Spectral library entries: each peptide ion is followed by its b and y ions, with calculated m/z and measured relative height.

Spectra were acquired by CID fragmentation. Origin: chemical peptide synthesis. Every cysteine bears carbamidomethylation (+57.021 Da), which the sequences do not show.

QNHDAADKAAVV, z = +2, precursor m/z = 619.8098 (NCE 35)
[217.155,3.8] [y2]
[243.109,1.2] [b2]
[288.192,1.0] [y3]
[319.138,0.1] [b6(2+)]
[359.229,0.6] [y4]
[380.168,1.6] [b3]
[430.230,0.2] [y9(2+)]
[440.699,1.5] [b8(2+)]
[476.218,2.2] [b9(2+)]
[487.324,6.7] [y5]
[495.195,1.7] [b4]
[498.759,15.8] [y10(2+)]
[511.736,13.8] [b10(2+)]
[561.270,100.0] [b11(2+)]
[566.232,2.5] [b5]
[602.351,42.3] [y6]
[637.269,3.2] [b6]
[673.388,3.5] [y7]
[744.425,5.1] [y8]
[752.296,5.9] [b7]
[859.452,4.2] [y9]
[880.391,2.2] [b8]
[951.428,0.9] [b9]
[996.511,5.2] [y10]
[1022.465,4.4] [b10]
[1121.533,0.4] [b11]

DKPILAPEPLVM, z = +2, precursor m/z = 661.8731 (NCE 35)
[244.129,3.1] [b2]
[249.127,12.1] [y2]
[341.182,0.7] [b3]
[362.211,1.8] [y3]
[368.224,0.5] [b7(2+)]
[454.266,8.1] [b4]
[459.264,28.9] [y4]
[481.271,1.8] [b9(2+)]
[537.813,9.7] [b10(2+)]
[567.350,89.3] [b5]
[587.348,48.8] [b11(2+)]
[588.306,26.9] [y5]
[604.360,2.9] [y11(2+)]
[638.387,62.1] [b6]
[685.359,51.8] [y6]
[735.440,1.6] [b7]
[756.396,100.0] [y7]
[864.483,32.0] [b8]
[869.480,11.9] [y8]
[961.535,0.8] [b9]
[982.564,0.2] [y9]
[1074.619,39.4] [b10]
[1079.617,29.6] [y10]
[1173.688,16.4] [b11]

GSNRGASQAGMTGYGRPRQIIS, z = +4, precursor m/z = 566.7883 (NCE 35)
[208.106,0.1] [b4(2+)]
[219.134,0.3] [y2]
[259.104,0.1] [b3]
[272.135,0.5] [b6(2+)]
[290.515,0.3] [y7(3+)]
[309.523,0.3] [y8(3+)]
[315.651,1.7] [b7(2+)]
[332.218,0.1] [y3]
[357.219,0.9] [y6(2+)]
[379.681,7.6] [b8(2+)]
[382.884,0.3] [y10(3+)]
[415.199,20.4] [b9(2+)]
[415.205,20.4] [b4]
[416.567,3.6] [y11(3+)]
[435.269,5.2] [y7(2+)]
[443.710,6.6] [b10(2+)]
[460.247,3.5] [y12(3+)]
[460.277,3.5] [y4]
[463.780,1.5] [y8(2+)]
[472.226,0.9] [b5]
[479.254,0.4] [y13(3+)]
[502.933,5.9] [y14(3+)]
[509.230,6.5] [b11(2+)]
[517.908,1.2] [b16(3+)]
[543.263,8.0] [b6]
[545.619,8.0] [y15(3+)]
[550.258,0.8] [b17(3+)]
[559.754,0.7] [b12(2+)]
[573.823,17.2] [y10(2+)]
[588.265,0.8] [b13(2+)]
[598.309,0.3] [y17(3+)]
[602.292,0.2] [b18(3+)]
[616.378,0.5] [y5]
[617.316,0.3] [y18(3+)]
[624.346,32.7] [y11(2+)]
[630.295,3.5] [b7]
[644.978,0.7] [b19(3+)]
[669.350,1.6] [y19(3+)]
[669.796,1.6] [b14(2+)]
[682.673,2.3] [b20(3+)]
[689.867,13.4] [y12(2+)]
[698.307,0.5] [b15(2+)]
[707.364,5.1] [y20(3+)]
[713.430,1.2] [y6]
[718.377,100.0] [y13(2+)]
[720.368,24.2] [b21(3+)]
[736.375,0.3] [y21(3+)]
[753.896,53.2] [y14(2+)]
[758.354,4.6] [b8]
[776.358,0.1] [b16(2+)]
[817.925,2.5] [y15(2+)]
[829.391,1.5] [b9]
[861.441,1.4] [y16(2+)]
[869.532,0.3] [y7]
[886.413,1.6] [b10]
[896.960,0.1] [y17(2+)]
[902.935,0.1] [b18(2+)]
[966.964,0.1] [b19(2+)]
[1003.521,0.1] [y19(2+)]
[1017.453,0.3] [b11]

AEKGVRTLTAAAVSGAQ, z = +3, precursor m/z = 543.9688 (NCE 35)
[201.087,0.2] [b2]
[218.114,1.3] [y2]
[243.140,0.1] [b5(2+)]
[275.135,1.6] [y3]
[329.182,0.1] [b3]
[362.167,5.3] [y4]
[371.714,0.2] [b7(2+)]
[386.203,0.3] [b4]
[428.256,0.4] [b8(2+)]
[461.235,1.6] [y5]
[478.780,0.7] [b9(2+)]
[485.272,0.7] [b5]
[514.298,0.9] [b10(2+)]
[532.273,3.6] [y6]
[549.817,0.3] [b11(2+)]
[573.317,0.2] [y12(2+)]
[585.336,5.1] [b12(2+)]
[603.310,0.7] [y7]
[634.870,22.3] [b13(2+)]
[641.373,0.5] [b6]
[651.362,0.3] [y14(2+)]
[674.347,0.5] [y8]
[678.386,13.6] [b14(2+)]
[706.896,15.4] [b15(2+)]
[715.410,0.4] [y15(2+)]
[742.415,100.0] [b16(2+)]
[742.421,100.0] [b7]
[775.394,0.1] [y9]
[855.505,0.1] [b8]
[888.479,0.1] [y10]
[956.552,0.2] [b9]
[989.526,0.1] [y11]
[1027.589,0.1] [b10]
[1098.627,0.1] [b11]
[1169.664,0.1] [b12]

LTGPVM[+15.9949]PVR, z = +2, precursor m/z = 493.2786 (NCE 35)
[175.119,4.4] [y1]
[215.139,11.1] [b2]
[272.160,0.5] [b3]
[274.187,0.2] [y2]
[309.176,0.6] [y5(2+)]
[357.702,13.6] [y6(2+)]
[369.213,0.7] [b4]
[371.240,17.8] [y3]
[386.213,100.0] [y7(2+)]
[436.737,24.2] [y8(2+)]
[468.282,1.9] [b5]
[518.276,9.6] [y4]
[615.317,5.4] [b6]
[617.344,1.9] [y5]
[712.370,0.1] [b7]
[714.397,7.0] [y6]
[771.418,40.6] [y7]
[811.438,3.1] [b8]
[872.466,2.0] [y8]

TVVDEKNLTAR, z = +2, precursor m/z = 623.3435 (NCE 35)
[175.119,0.5] [y1]
[201.123,8.8] [b2]
[246.156,2.5] [y2]
[287.669,0.2] [y5(2+)]
[300.192,2.9] [b3]
[347.204,6.7] [y3]
[351.716,1.4] [y6(2+)]
[415.219,4.8] [b4]
[416.238,16.8] [y7(2+)]
[450.245,0.1] [b8(2+)]
[460.288,8.3] [y4]
[473.751,15.1] [y8(2+)]
[523.285,100.0] [y9(2+)]
[544.261,3.2] [b5]
[572.820,7.2] [y10(2+)]
[574.331,30.6] [y5]
[672.356,1.1] [b6]
[702.426,19.5] [y6]
[786.399,2.3] [b7]
[831.468,23.8] [y7]
[899.483,2.6] [b8]
[946.495,30.0] [y8]
[1000.531,1.0] [b9]
[1045.564,22.9] [y9]
[1071.568,1.0] [b10]
[1144.632,0.1] [y10]

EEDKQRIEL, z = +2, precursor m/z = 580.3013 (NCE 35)
[259.092,1.1] [b2]
[261.145,2.8] [y2]
[315.640,0.4] [b5(2+)]
[374.119,2.9] [b3]
[374.229,2.9] [y3]
[393.691,41.1] [b6(2+)]
[393.745,41.1] [y6(2+)]
[450.233,8.8] [b7(2+)]
[451.259,75.5] [y7(2+)]
[502.214,5.8] [b4]
[514.754,100.0] [b8(2+)]
[515.780,24.8] [y8(2+)]
[530.330,24.4] [y4]
[630.273,2.2] [b5]
[658.388,44.1] [y5]
[786.374,23.5] [b6]
[786.483,23.5] [y6]
[899.458,12.6] [b7]
[901.510,13.2] [y7]
[1028.501,0.7] [b8]
[1030.553,0.6] [y8]